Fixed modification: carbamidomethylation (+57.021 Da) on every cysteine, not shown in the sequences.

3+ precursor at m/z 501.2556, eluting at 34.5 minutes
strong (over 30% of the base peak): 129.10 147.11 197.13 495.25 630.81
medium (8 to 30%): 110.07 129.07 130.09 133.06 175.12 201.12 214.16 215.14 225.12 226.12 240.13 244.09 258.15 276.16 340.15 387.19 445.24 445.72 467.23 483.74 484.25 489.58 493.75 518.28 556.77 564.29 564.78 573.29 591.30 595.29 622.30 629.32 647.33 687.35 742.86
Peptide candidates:
1. QLDQQNKELEEK 99%
Chemical formula: C62H104N18O25; Precursor error: +2.0 ppm; Share of listed intensity explained: 72%; Bond coverage: 8 of 11; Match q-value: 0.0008; Residues whose order the peaks leave open: N6-K7, L9-E10
Assignments: y1-H2O 129.10, y1-NH3 130.09, y1 147.11, a2 214.16, b2-NH3 225.12, DQ internal 244.09, y2-H2O 258.15, y2 276.16, b3-NH3 340.15, y3-H2O 387.19, y7^2 445.24, b4-H2O 467.23, b8-H2O^2 483.74, prec-H2O^3 495.25, y4 518.28, y9-H2O^2 564.29, y9-NH3^2 564.78, y9^2 573.29, b5-H2O 595.29, y10-NH3^2 622.30, y5-H2O 629.32, y10^2 630.81, y5 647.33, y11^2 687.35

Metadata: The peptides come from proteins digested with trypsin. Data were collected with HCD fragmentation on Q Exactive.